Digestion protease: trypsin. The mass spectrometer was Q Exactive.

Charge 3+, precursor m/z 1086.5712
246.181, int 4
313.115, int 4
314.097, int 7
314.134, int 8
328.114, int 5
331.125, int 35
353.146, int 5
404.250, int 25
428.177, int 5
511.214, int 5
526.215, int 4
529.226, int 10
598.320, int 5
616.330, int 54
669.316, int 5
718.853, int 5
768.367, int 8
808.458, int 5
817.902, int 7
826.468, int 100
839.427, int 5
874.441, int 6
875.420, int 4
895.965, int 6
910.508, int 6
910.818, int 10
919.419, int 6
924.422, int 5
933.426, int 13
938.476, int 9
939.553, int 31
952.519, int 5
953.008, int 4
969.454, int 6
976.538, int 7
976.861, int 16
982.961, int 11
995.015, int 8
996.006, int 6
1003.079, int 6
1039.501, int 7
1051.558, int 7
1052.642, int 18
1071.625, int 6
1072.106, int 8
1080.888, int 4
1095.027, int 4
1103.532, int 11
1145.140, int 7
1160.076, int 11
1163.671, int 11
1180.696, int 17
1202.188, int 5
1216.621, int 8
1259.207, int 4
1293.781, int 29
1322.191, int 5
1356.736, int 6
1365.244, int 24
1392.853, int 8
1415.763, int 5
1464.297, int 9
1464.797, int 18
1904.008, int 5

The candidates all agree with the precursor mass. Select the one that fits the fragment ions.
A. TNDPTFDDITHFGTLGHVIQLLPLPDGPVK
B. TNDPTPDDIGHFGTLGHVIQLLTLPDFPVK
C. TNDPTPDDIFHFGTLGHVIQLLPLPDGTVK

C fits best. b and y ions matched in the spectrum: 7 for A, 9 for B and 24 for C.

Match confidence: 0.99
Peak assignments: 246.181 is y2 | 313.115 is b3-H2O | 314.097 is b3-NH3 | 314.134 is DPT internal | 328.114 is PDD internal | 331.125 is b3 | 404.250 is y4 | 428.177 is b4 | 511.214 is b5-H2O | 526.215 is PTPDD internal | 529.226 is b5 | 598.320 is y6-H2O | 616.330 is y6 | 808.458 is y8-H2O | 826.468 is y8 | 924.422 is b17-H2O++ | 933.426 is b17++ | 939.553 is y9 | 982.961 is b18++ | 1003.079 is y19++ | 1039.501 is b19++ | 1052.642 is y10 | 1080.888 is prec-NH3+++ | 1095.027 is b20-NH3++ | 1103.532 is b20++ | 1145.140 is y21++ | 1160.076 is b21++ | 1163.671 is y11-NH3 | 1180.696 is y11 | 1216.621 is b22++ | 1259.207 is y23++ | 1293.781 is y12 | 1356.736 is y25-NH3++ | 1365.244 is y25++ | 1392.853 is y13 | 1415.763 is y26++ | 1464.297 is y27++ | 1464.797 is y27++ isotope